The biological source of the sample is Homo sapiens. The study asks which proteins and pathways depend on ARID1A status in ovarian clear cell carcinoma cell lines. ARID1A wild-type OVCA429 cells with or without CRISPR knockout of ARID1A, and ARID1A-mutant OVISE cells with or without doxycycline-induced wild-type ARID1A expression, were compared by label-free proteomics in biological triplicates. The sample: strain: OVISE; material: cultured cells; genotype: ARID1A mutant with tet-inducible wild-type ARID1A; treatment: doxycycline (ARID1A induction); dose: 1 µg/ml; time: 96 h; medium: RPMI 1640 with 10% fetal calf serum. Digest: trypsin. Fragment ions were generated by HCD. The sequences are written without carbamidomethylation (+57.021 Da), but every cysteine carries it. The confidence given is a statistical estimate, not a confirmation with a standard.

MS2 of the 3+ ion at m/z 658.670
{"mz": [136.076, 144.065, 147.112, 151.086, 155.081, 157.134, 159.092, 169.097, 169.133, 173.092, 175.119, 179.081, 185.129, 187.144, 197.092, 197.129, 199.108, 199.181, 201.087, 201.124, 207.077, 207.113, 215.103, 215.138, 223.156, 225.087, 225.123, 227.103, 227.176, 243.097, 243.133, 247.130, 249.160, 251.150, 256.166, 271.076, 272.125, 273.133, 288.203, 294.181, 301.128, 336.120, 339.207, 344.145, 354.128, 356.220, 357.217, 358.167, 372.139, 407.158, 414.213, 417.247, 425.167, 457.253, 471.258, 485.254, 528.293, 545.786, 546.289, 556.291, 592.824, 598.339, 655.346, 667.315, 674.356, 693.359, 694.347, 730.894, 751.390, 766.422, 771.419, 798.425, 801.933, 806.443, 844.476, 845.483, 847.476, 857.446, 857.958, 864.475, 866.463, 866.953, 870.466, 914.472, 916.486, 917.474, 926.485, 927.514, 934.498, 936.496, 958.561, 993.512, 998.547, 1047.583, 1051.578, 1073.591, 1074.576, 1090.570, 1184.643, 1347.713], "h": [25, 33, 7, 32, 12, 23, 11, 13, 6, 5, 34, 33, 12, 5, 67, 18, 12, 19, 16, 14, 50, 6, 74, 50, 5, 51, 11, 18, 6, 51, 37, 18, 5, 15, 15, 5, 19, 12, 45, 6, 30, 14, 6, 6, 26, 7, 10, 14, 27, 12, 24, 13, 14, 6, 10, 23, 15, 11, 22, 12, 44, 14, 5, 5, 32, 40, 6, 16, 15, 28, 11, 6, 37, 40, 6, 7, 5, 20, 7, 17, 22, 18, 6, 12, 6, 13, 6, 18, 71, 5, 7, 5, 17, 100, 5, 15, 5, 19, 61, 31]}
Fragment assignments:
* 1047.583 = y8
* 215.103 = a2
* 934.498 = y7
* 1184.643 = y9
* 243.097 = b2
* 225.087 = b2-H2O
* 215.138 = int EL-CO
* 288.203 = y2
* 592.824 = y9²⁺
* 806.443 = y6
* 693.359 = y5
* 801.933 = y13²⁺
* 243.133 = int EL
* 175.119 = y1
* 144.065 = a1
* 674.356 = y10²⁺
* 1347.713 = y10
* 301.128 = int YH
* 766.422 = y12²⁺
* 372.139 = b3
* 354.128 = b3-H2O
* 136.076 = imm. Y
* 414.213 = int IYH
* 157.134 = int AI-CO
* 485.254 = int AIYH
* 546.289 = y4
* 866.463 = y14²⁺
* 857.446 = y14-H2O²⁺
* 272.125 = int AEA
* 201.087 = int AE
* 730.894 = y11²⁺
* 251.150 = int HL
* 256.166 = int AAI
* 425.167 = b4-H2O
* 917.474 = y7-NH3
* 417.247 = y3
* 273.133 = int YH-CO
* 185.129 = int AI
* 225.123 = int EL-H2O
* 344.145 = a3
* 916.486 = y7-H2O
* 173.092 = int AE-CO
* 223.156 = int HL-CO
Peptide: (ac)-EAEAAIYHLQLFEELR
Estimated confidence: near certain, 99%
Close rivals: none in contention
Matched intensity: 64%; Protein: Pyruvate kinase PKM (PKM, P14618); Organism: Homo sapiens; Neutral mass: 1972.988 Da; Stretches of unproven order: E1-A2